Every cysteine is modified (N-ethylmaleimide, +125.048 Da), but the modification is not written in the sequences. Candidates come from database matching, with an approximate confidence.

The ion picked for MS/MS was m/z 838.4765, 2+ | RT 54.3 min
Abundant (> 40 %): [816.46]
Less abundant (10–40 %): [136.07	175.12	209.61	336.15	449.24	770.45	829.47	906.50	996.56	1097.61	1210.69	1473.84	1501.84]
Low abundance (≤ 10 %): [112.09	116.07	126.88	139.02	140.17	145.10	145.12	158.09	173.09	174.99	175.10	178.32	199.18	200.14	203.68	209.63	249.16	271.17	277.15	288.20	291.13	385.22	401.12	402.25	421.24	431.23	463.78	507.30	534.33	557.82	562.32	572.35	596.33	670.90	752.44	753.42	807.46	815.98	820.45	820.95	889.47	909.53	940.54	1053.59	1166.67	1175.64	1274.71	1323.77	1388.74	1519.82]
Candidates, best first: {"TAYLLTSRPTAVNLR": "secure"}
PTMs: none; Cleavages seen: 12 of 14; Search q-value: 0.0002; Neutral mass: 1674.938 Da
Fragment assignments: 175.12 -> y1; 288.20 -> y2; 402.25 -> y3; 572.35 -> y5; 770.45 -> y7; 463.78 -> y8++; 507.30 -> y9++; 557.82 -> y10++; 670.90 -> y12++; 752.44 -> y13++; 173.09 -> b2; 336.15 -> b3; 449.24 -> b4; 562.32 -> b5; 906.50 -> b8; 1175.64 -> b11; 1274.71 -> b12; 1388.74 -> b13; 1501.84 -> b14; 158.09 -> y1-NH3; 271.17 -> y2-NH3; 385.22 -> y3-NH3; 753.42 -> y7-NH3; 909.53 -> y8-NH3; 996.56 -> y9-NH3; 1097.61 -> y10-NH3; 1210.69 -> y11-NH3; 1323.77 -> y12-NH3; 431.23 -> b4-H2O; 889.47 -> b8-NH3; 145.10 -> a2; 421.24 -> a4; 534.33 -> a5; 1473.84 -> a14; 829.47 -> parent-H2O++; 249.16 -> int. YL-CO; 277.15 -> int. YL; 112.09 -> imm R-NH3; 136.07 -> imm Y

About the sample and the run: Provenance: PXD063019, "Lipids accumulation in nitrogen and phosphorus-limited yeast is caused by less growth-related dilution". The study's record names Yarrowia lipolytica and Rhodotorula toruloides. Digestion protease: trypsin. Spectra were acquired by HCD fragmentation.